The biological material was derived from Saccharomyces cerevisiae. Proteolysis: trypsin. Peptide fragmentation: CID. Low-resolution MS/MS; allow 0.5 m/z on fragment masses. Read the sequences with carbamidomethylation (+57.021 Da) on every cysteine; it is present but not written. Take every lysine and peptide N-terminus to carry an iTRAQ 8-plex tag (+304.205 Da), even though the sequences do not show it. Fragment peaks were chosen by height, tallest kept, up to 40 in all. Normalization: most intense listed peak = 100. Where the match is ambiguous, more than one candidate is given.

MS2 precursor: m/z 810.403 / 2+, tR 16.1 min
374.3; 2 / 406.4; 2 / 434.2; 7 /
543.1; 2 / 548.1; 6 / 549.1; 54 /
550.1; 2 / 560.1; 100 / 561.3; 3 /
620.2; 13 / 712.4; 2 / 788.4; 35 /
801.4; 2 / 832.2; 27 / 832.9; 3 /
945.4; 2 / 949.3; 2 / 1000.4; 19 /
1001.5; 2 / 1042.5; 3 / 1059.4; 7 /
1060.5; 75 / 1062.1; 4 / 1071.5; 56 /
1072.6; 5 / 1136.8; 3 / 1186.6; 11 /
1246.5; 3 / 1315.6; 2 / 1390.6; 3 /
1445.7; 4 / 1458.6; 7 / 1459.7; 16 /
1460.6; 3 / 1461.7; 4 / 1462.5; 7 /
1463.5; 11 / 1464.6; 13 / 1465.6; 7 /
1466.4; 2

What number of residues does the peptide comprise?
It has 12 residues.

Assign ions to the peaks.
y4 (374.3), b1 (434.2), b2 (549.1), b2 isotope (550.1), y5 (560.1), y5 isotope (561.3), b3 (620.2), y7 (788.4), b5 (832.2), b6 (945.4), y9 (1000.4), y9 isotope (1001.5), b7-H2O (1042.5), b7 (1060.5), y10 (1071.5), y10 isotope (1072.6), y11 (1186.6), b8 (1246.5), b11 (1445.7)

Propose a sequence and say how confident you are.
EDAPDLDWGAAR
Match confidence: very high, 99%
Next best: n/a

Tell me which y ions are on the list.
y4, y5, y7, y9, y10 and y11.

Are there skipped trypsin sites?
None present.

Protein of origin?
Eukaryotic translation initiation factor 4B (TIF3, P34167), residues 207 to 218.

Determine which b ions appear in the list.
b1, b2, b3, b5, b6, b7, b8 and b11.